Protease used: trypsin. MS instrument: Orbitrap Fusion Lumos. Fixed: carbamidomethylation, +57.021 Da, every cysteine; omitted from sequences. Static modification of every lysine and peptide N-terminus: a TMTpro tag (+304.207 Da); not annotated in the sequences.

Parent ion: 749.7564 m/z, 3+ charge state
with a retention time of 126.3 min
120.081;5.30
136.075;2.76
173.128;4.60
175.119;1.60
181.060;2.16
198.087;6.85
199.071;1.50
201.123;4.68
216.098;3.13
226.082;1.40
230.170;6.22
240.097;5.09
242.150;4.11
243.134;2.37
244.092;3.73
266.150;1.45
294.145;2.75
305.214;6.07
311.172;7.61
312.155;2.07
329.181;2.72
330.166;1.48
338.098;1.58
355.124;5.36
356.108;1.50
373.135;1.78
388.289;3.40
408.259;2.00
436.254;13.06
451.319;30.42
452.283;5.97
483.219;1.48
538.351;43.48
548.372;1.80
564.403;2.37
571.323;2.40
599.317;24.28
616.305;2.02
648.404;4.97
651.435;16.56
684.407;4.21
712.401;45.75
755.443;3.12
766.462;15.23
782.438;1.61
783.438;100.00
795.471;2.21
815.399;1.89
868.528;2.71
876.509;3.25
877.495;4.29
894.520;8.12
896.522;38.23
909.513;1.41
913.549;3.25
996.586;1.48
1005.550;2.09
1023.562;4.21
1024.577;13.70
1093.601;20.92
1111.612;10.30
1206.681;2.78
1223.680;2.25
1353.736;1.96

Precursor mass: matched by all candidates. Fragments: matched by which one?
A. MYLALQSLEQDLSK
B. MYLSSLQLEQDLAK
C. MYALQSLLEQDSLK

Selected: A, MYLALQSLEQDLSK. Tally of matched b and y ions: 15 for A, 4 for B and 11 for C.

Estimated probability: 99%
Peaks accounted for:
  136.08 immonium Y
  173.13 internal SL-CO
  198.09 internal QS-H2O
  201.12 internal SL
  216.10 internal QS
  242.15 internal LQ
  243.13 internal LE
  244.09 internal QD
  305.21 intact tag
  311.17 internal LQS-H2O
  312.16 internal SLE-H2O
  329.18 internal LQS
  330.17 internal SLE
  355.12 internal EQD-H2O
  373.14 internal EQD
  408.26 a1
  436.25 b1
  451.32 y1
  538.35 y2
  571.32 a2
  599.32 b2
  651.44 y3
  684.41 a3
  712.40 b3
  755.44 a4
  766.46 y4
  783.44 b4
  868.53 a5
  876.51 y5-H2O
  877.50 y5-NH3
  894.52 y5
  896.52 b5
  996.59 a6
  1005.55 y6-H2O
  1023.56 y6
  1024.58 b6
  1093.60 b7-H2O
  1111.61 b7
  1206.68 b8-H2O
  1223.68 y8
  1353.74 b9